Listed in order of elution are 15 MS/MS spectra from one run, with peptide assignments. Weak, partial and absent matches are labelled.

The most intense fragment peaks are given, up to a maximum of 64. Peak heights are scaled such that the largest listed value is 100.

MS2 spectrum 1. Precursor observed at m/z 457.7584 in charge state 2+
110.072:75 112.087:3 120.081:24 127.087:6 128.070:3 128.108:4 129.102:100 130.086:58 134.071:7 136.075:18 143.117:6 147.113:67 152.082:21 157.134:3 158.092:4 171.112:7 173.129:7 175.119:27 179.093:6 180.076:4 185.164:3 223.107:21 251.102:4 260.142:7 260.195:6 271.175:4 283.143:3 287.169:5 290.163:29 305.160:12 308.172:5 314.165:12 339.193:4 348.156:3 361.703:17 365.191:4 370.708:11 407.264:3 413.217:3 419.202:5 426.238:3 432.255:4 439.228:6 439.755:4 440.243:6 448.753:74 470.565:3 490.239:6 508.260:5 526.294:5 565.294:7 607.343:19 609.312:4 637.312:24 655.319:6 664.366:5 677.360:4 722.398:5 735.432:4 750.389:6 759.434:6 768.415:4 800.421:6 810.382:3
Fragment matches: 147.113 = y1 +K; 260.195 = y2 +L; 407.264 = y3 +F; 607.343 = y5 +EA; 735.432 = y6 +K; 180.076 = b1 +(ac)-H; 308.172 = b2 +K; 508.260 = b4 +EA; 655.319 = b5 +F; 768.415 = b6 +L; 129.102 = y1-18; 130.086 = y1-17; 290.163 = b2-18; 419.202 = b3-18; 490.239 = b4-18; 637.312 = b5-18; 750.389 = b6-18; 152.082 = a1; 448.753 = precursor-18^2; 348.156 = EAF internal; 110.072 = imm. H; 120.081 = imm. F
Peptide candidates:
1. (ac)-HKEAFLK, 0.85
Mods: acetylation on the N-terminus
Cleavages seen: 5 of 6
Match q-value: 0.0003
Taxon: Homo sapiens
Precursor neutral mass: 913.502 Da

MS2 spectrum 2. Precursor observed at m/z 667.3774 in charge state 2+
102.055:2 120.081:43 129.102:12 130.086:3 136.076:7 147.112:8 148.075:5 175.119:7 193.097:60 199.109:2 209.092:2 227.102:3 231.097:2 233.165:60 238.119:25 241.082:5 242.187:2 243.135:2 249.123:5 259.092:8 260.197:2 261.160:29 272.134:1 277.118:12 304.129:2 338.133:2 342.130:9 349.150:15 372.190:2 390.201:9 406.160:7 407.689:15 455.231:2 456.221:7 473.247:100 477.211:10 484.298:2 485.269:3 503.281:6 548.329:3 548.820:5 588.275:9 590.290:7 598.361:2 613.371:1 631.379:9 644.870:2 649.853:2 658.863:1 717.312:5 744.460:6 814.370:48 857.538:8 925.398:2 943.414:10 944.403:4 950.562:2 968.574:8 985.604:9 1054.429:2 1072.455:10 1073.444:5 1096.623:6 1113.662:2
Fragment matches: 147.112 = y1 +K; 260.197 = y2 +L; 503.281 = y4 +EN; 631.379 = y5 +K; 744.460 = y6 +I; 857.538 = y7 +L; 985.604 = y8 +Q; 1113.662 = y9 +Q; 349.150 = b2 +(cam)-YQ; 477.211 = b3 +Q; 590.290 = b4 +L; 129.102 = y1-18; 130.086 = y1-17; 242.187 = y2-18; 485.269 = y4-18; 613.371 = y5-18; 968.574 = y8-17; 484.298 = y8-18^2; 548.329 = y9-18^2; 548.820 = y9-17^2; 193.097 = a1; 658.863 = precursor-17^2; 372.190 = KEN internal; 102.055 = imm. E; 136.076 = imm. Y
Peptide candidates:
1. (cam)-YQQLIKENLK, 0.90
Mods: carbamidomethylation on the N-terminus
Cleavages seen: 8 of 9
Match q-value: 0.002
Taxon: Homo sapiens
Precursor neutral mass: 1332.740 Da

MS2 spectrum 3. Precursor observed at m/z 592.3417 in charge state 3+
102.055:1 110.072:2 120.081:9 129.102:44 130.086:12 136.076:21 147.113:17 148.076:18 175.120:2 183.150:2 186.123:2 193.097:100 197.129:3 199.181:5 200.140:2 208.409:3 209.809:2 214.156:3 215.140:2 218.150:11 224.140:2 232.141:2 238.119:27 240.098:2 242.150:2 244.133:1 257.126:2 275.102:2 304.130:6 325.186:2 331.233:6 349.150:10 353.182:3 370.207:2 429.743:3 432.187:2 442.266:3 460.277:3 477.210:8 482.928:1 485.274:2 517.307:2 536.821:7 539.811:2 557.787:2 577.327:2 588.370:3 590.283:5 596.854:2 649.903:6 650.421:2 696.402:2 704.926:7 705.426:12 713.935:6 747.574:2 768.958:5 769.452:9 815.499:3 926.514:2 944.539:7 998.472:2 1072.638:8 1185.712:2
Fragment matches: 147.113 = y1 +K; 218.150 = y2 +A; 331.233 = y3 +I; 460.277 = y4 +E; 588.370 = y5 +K; 815.499 = y7 +NL; 944.539 = y8 +E; 1072.638 = y9 +K; 536.821 = y9^2; 1185.712 = y10 +I; 649.903 = y11^2 +L; 713.935 = y12^2 +Q; 349.150 = b2 +(cam)-YQ; 477.210 = b3 +Q; 129.102 = y1-18; 130.086 = y1-17; 200.140 = y2-18; 442.266 = y4-18; 704.926 = y12-18^2; 705.426 = y12-17^2; 768.958 = y13-18^2; 769.452 = y13-17^2; 193.097 = a1; 214.156 = QL-28 internal; 242.150 = QL internal; 257.126 = QQ internal; 370.207 = QQL internal; 485.274 = IKEN internal; 102.055 = imm. E; 136.076 = imm. Y
Peptide candidates:
1. (cam)-YQQLIKENLKEIAK, 0.75
Precursor neutral mass: 1774.003 Da

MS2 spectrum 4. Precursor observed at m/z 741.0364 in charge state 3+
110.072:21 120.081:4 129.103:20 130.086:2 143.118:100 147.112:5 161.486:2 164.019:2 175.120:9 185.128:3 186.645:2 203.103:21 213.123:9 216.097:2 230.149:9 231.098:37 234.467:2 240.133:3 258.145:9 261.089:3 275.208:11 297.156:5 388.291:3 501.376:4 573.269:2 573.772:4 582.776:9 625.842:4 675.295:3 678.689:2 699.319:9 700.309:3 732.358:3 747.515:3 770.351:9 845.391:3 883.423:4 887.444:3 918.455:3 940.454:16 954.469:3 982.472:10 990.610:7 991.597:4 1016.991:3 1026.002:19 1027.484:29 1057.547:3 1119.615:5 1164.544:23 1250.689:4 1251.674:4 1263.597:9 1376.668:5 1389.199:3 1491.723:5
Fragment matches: 175.120 = y1 +R; 699.319 = y5; 770.351 = y6 +A; 883.423 = y7 +L; 940.454 = y8 +G; 1027.484 = y9 +S; 1164.544 = y10 +H; 582.776 = y10^2; 1263.597 = y11 +V; 1491.723 = y13 +DI; 918.455 = y16^2 +SEK; 982.472 = y18^2 +GA; 1026.002 = y19^2 +S; 258.145 = b2 +(cam)-IS; 845.391 = b8; 1057.547 = b10 +IV; 573.772 = y10-18^2; 1016.991 = y19-18^2; 240.133 = b2-18; 297.156 = b3-18; 143.118 = a1; 230.149 = a2; 185.128 = LA internal; 216.097 = SGA internal; 261.089 = ME internal; 110.072 = imm. H
Peptide candidates:
1. (cam)-ISGASEKDIVHSGLAYTMER, 0.85
Mods: carbamidomethylation on the N-terminus
Cleavages seen: 13 of 19
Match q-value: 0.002
Taxon: Homo sapiens
Precursor neutral mass: 2220.087 Da

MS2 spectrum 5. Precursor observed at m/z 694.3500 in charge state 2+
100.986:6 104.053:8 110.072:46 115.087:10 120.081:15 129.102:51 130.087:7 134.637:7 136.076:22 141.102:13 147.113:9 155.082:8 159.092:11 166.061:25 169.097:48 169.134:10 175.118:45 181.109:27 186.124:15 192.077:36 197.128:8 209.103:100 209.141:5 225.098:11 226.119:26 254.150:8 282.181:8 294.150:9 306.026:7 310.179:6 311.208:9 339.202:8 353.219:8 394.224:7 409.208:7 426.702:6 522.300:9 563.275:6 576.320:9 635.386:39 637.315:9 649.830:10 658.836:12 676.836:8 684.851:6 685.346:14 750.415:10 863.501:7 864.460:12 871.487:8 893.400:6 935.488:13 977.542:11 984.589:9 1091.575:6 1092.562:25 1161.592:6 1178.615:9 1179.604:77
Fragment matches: 175.118 = y1 +R; 522.300 = y4 +ISF; 635.386 = y5 +I; 750.415 = y6 +D; 863.501 = y7 +I; 977.542 = y8 +N; 1092.562 = y9 +N(deam); 1179.604 = y10 +S; 658.836 = y11^2 +H; 209.103 = b2 +AH; 1161.592 = y10-18; 649.830 = y11-18^2; 181.109 = a2; 685.346 = precursor-18^2; 225.098 = HS internal; 110.072 = imm. H; 120.081 = imm. F
Peptide candidates:
1. AHSN(deam)NIDIISFR, 0.95
Mods: deamidation on N4
Cleavages seen: 9 of 11
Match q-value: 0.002
Taxon: Homo sapiens
Precursor neutral mass: 1386.685 Da

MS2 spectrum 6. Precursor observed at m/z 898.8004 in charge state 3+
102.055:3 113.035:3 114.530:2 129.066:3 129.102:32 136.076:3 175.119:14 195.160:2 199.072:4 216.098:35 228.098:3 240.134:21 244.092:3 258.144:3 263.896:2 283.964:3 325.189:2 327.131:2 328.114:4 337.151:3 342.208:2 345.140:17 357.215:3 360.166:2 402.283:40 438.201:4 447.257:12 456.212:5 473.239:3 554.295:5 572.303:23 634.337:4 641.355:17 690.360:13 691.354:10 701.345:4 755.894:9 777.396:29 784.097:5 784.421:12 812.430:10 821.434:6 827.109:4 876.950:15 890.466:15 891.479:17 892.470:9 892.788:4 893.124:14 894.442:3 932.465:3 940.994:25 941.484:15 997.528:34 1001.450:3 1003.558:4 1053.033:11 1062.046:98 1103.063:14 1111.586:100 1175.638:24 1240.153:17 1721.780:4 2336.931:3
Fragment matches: no assignments
Peptide candidates: no confident match
Precursor neutral mass: 2693.379 Da

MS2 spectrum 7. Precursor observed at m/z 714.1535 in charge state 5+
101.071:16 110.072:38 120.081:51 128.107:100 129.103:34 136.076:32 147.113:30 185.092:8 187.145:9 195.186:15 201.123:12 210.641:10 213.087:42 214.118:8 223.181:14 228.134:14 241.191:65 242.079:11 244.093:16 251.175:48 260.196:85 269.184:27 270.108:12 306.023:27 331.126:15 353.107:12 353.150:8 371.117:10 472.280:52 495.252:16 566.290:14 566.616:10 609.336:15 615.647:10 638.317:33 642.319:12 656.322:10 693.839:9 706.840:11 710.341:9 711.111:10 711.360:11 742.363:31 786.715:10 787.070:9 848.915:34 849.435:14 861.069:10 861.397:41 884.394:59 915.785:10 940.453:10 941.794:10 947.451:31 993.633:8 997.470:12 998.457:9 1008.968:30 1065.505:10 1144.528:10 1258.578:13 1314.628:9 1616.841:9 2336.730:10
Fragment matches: 147.113 = y1 +K; 260.196 = y2 +I; 472.280 = y4 +PD; 609.336 = y5 +H; 884.394 = y7 +C(cam)D; 997.470 = y8 +I; 1144.528 = y9 +F; 1258.578 = y10 +N; 940.453 = y16^2; 1008.968 = y17^2 +H; 1065.505 = y18^2 +I; 1314.628 = y23^2; 947.451 = y25^3 +PD; 269.184 = b2 +(ac)-LL; 656.322 = b6; 129.103 = y1-18; 251.175 = b2-18; 495.252 = b4-17; 638.317 = b6-18; 710.341 = b7-17; 128.107 = a1; 241.191 = a2; 185.092 = PD-28 internal; 213.087 = PD internal; 214.118 = VN internal; 228.134 = LN internal; 244.093 = QD internal; 270.108 = PDG internal; 331.126 = QDS internal; 101.071 = imm. Q; 110.072 = imm. H; 120.081 = imm. F
Peptide candidates:
1. (ac)-LLQDSGAPDGTLNIIHGQHEAVNFIC(cam)DHPDIK, 0.35
Precursor neutral mass: 3565.731 Da

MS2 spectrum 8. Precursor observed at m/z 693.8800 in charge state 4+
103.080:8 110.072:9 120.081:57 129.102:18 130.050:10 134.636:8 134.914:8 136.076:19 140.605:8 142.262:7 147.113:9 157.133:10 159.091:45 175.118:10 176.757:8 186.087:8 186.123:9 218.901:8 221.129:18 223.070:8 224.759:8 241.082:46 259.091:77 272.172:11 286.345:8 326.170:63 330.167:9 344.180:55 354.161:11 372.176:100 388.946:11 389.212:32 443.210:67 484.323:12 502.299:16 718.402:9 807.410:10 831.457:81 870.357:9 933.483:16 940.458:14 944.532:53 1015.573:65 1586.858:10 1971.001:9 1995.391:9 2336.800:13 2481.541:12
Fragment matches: 175.118 = y1 +R; 831.457 = y6; 944.532 = y7 +L; 259.091 = b2 +EE; 372.176 = b3 +L; 241.082 = b2-18; 354.161 = b3-18; 344.180 = a3; 110.072 = imm. H; 120.081 = imm. F; 136.076 = imm. Y; 159.091 = imm. W
Peptide candidates:
1. EELPLWETFVALYHVLRMLQQR via the M+1 peak, 0.60
Precursor neutral mass: 2771.491 Da (M+1 peak)

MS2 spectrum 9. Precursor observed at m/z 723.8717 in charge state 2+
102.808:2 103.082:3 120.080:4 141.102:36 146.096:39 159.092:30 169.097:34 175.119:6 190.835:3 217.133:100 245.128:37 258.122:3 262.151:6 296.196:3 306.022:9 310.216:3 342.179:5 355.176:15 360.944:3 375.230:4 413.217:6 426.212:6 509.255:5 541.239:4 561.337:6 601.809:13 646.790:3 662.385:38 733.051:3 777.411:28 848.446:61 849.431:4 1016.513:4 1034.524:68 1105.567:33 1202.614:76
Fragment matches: 175.119 = y1 +R; 262.151 = y2 +S; 375.230 = y3 +L; 561.337 = y5 +SV; 662.385 = y6 +T; 777.411 = y7 +D; 848.446 = y8 +A; 1034.524 = y9 +W; 1105.567 = y10 +A; 1202.614 = y11 +P; 601.809 = y11^2; 245.128 = b2 +(+26)-AF; 342.179 = b3 +P; 413.217 = b4 +A; 1016.513 = y9-18; 509.255 = y9-17^2; 217.133 = a2; 141.102 = PA-28 internal; 169.097 = PA internal; 258.122 = AW internal; 355.176 = PAW internal; 426.212 = PAWA internal; 541.239 = PAWAD internal; 120.080 = imm. F; 159.092 = imm. W
Peptide candidates:
1. (+26)-AFPAWADTSVLSR, 0.80
Precursor neutral mass: 1445.729 Da

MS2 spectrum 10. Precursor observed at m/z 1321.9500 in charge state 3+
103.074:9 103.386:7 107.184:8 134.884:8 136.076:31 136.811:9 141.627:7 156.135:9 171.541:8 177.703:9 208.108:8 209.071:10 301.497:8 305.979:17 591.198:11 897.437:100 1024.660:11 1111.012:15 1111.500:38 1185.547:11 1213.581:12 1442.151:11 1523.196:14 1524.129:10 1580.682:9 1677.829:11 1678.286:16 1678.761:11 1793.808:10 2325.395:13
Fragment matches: 897.437 = y14^2; 1111.012 = y18^2; 1523.196 = y25^2; 1677.829 = y28^2 +PVI; 591.198 = b5-17; 136.076 = imm. Y
Peptide candidates:
1. DTYNNPVIYITENGFPQSDPAPLDDTQRWEYFR via the M+2 peak, 0.25
2. DTYNNPVIYITEN(deam)GFPQSDPAPLDDTQRWEYFR via the M+1 peak, 0.25
A deamidated peptide is hard to tell from a heavier isotope of the unmodified one.
Precursor neutral mass: 3962.828 Da (M+2 peak)

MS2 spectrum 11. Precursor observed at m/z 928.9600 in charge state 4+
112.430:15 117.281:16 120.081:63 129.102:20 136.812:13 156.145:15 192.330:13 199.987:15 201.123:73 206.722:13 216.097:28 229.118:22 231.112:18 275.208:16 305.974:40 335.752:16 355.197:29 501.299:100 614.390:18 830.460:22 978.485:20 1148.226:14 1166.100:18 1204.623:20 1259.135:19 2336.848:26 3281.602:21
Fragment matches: 275.208 = y2 +KK; 501.299 = y4 +PE; 614.390 = y5 +I; 830.460 = y7 +SE; 1204.623 = y11; 229.118 = b2 +DL; 129.102 = y1-18; 201.123 = a2; 216.097 = SQ internal; 355.197 = PEK internal; 120.081 = imm. F
Peptide candidates:
1. DLSQEFEAYINASGEHGIVVFSLGSMVSEIPEKK via the M+2 peak, 0.30
2. DLSQEFEAYIN(deam)ASGEHGIVVFSLGSMVSEIPEKK via the M+1 peak, 0.20
3. DLSQ(deam)EFEAYINASGEHGIVVFSLGSMVSEIPEKK via the M+1 peak, 0.05
A deamidated peptide is hard to tell from a heavier isotope of the unmodified one.
Precursor neutral mass: 3711.811 Da (M+2 peak)

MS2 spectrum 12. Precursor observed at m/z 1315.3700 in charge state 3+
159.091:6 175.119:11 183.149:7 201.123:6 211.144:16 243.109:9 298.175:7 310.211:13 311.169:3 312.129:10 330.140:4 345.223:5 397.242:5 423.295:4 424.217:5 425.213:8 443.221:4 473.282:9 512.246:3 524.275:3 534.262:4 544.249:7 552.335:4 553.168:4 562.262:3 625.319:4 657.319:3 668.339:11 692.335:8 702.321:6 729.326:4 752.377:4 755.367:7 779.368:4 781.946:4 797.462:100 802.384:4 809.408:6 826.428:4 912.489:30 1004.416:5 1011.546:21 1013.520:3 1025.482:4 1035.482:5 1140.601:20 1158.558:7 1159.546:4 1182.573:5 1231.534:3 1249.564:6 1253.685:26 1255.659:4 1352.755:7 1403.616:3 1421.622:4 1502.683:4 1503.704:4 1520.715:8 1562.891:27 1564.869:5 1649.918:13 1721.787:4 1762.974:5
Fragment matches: 443.221 = b4; 201.123 = y2-17; 425.213 = b4-18
Peptide candidates:
1. INNTLTEC(cam)LNLIEGGVPSNEILNILSSIPEAEKFAK via the M+3 peak, 0.35
Precursor neutral mass: 3943.088 Da (M+3 peak)

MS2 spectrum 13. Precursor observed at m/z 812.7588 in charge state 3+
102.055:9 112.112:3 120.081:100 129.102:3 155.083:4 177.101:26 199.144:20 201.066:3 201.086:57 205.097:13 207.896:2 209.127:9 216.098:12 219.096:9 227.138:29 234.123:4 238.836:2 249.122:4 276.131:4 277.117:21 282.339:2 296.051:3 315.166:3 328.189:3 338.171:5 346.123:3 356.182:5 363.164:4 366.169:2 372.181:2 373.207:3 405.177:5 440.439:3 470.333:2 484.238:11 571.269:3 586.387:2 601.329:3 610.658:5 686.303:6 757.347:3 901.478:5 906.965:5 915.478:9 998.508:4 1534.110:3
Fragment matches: 219.096 = y2 +EA; 366.169 = y3 +F; 227.138 = b2 +(+26)-IS; 356.182 = b3 +E; 484.238 = b4 +Q; 571.269 = b5 +S; 686.303 = b6 +D; 757.347 = b7 +A; 998.508 = b9 +KL; 915.478 = b16^2; 201.086 = y2-18; 405.177 = y4-18; 209.127 = b2-18; 338.171 = b3-18; 906.965 = b16-17^2; 112.112 = a1; 199.144 = a2; 328.189 = a3; 177.101 = GF-28 internal; 205.097 = GF internal; 216.098 = QS internal; 249.122 = FE-28 internal; 276.131 = AGF internal; 277.117 = FE internal; 315.166 = DAK internal; 363.164 = TNF internal; 102.055 = imm. E; 120.081 = imm. F
Peptide candidates:
1. (+26)-ISEQSDAKLKEIVTNFLAGFEA, 0.40
Precursor neutral mass: 2435.255 Da

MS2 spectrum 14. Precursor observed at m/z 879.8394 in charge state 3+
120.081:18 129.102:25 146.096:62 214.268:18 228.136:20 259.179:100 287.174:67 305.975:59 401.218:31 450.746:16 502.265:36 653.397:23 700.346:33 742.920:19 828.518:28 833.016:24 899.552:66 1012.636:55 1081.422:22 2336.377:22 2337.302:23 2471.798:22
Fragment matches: 828.518 = y7; 899.552 = y8 +A; 1012.636 = y9 +L; 833.016 = y15^2; 287.174 = b2 +(+26)-IF; 401.218 = b3 +N; 502.265 = b4 +T; 700.346 = b12^2; 129.102 = y1-18; 259.179 = a2; 228.136 = NL internal; 653.397 = PSKNLL internal; 120.081 = imm. F
Peptide candidates:
1. (+26)-IFNTWLGDPSKNLLLAEVINIIK, 0.40
Precursor neutral mass: 2636.496 Da

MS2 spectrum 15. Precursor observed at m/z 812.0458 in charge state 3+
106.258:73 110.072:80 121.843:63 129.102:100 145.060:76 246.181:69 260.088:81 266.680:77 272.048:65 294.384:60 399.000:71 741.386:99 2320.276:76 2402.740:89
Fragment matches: 741.386 = y6; 145.060 = b2 +SG; 260.088 = b3 +D; 110.072 = imm. H
Peptide candidates:
1. SGDSGGSAYVAYNIHVN(deam)GVLHC(cam)R, 0.50
2. SGDSGGSAYVAYN(deam)IHVNGVLHC(cam)R, 0.05
Precursor neutral mass: 2433.116 Da

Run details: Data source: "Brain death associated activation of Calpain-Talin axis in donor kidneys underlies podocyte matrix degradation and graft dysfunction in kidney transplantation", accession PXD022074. Organism(s): Homo sapiens. The sample: run type: fraction series; material: kidney cortex biopsy, pooled; fraction: gel slice 13. The proteins had been digested by trypsin. Run on Q Exactive HF.